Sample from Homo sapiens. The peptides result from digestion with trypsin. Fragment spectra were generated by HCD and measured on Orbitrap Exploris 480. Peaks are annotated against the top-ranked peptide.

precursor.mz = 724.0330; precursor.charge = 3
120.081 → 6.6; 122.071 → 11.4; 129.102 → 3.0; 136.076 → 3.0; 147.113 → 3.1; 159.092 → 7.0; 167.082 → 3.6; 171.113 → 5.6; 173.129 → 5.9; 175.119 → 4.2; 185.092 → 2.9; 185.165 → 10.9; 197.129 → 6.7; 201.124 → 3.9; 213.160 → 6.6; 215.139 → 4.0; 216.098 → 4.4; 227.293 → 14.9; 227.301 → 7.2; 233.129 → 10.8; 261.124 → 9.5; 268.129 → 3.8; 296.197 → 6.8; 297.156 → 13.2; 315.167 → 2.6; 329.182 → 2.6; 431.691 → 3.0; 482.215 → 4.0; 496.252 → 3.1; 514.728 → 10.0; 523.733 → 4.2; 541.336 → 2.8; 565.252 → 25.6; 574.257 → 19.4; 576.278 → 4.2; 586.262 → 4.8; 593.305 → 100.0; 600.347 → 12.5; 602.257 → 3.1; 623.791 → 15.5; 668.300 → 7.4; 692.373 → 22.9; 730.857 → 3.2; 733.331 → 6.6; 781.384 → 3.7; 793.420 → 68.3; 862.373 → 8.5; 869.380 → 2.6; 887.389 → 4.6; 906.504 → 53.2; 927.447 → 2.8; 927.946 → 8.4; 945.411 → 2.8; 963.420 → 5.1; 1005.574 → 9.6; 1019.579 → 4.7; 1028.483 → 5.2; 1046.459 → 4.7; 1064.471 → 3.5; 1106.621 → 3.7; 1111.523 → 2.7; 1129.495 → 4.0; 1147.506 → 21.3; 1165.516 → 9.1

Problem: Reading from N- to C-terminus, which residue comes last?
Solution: R = arginine.

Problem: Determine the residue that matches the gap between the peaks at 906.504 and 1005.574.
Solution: Measured gap 99.070 versus residue mass 99.068: a match to valine (V).

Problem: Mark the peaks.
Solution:
120.081	imm(F)
136.076	imm(Y)
173.129	internal TV-CO
175.119	y1
185.165	internal VI-CO
197.129	internal VP
201.124	internal TV
213.160	internal VI
215.139	internal IT
233.129	a2
261.124	b2
297.156	y5²⁺
496.252	y4
576.278	y5-NH3
586.262	b5
593.305	y5
602.257	internal PNNFE
692.373	y6
733.331	b6
793.420	y7
862.373	b7
906.504	y8
945.411	b8-H2O
963.420	b8
1005.574	y9
1046.459	b9-H2O
1064.471	b9
1106.621	y10
1147.506	b10-H2O
1165.516	b10

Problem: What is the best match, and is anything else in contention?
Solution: PYPNNFETTTVITVPTGYR
Confidence in the match: 0.99
Not ruled out: none in contention

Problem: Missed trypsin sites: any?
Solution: Zero.

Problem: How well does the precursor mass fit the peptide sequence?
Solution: The calculated m/z equals 724.0320; accordingly, the error equals +1.4 ppm.